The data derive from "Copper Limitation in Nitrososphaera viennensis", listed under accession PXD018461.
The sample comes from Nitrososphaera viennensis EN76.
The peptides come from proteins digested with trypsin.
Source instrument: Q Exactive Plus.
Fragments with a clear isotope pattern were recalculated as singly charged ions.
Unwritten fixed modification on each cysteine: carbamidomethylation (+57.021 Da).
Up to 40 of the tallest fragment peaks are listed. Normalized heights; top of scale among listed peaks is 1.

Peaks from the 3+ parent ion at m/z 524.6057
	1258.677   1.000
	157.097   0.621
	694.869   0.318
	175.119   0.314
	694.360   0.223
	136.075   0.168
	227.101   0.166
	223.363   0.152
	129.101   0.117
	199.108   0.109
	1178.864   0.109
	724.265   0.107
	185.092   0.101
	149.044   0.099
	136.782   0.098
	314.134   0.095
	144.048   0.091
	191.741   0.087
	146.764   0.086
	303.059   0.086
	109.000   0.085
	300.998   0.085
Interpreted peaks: 175.119 y1 +R, 1258.677 y10, 694.360 y11 2+ +E, 185.092 b2 +SP, 314.134 b3 +E, 157.097 a2, 199.108 int. PE-CO, 227.101 int. PE
Candidate: SPESLQRLDELER
Est. probability: 0.90
Modified residues: none | Molecular formula: C65H110N20O25 | Theoretical neutral mass: 1570.7951 Da | Precursor error: +0.1 ppm | Share of listed intensity explained: 61% | Bonds covered: 3 of 12 | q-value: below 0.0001 | Protein match: Uncharacterized protein (NVIE_013070, A0A060HQU6) | Protein's organism: Nitrososphaera viennensis | Measured neutral mass: 1570.795 Da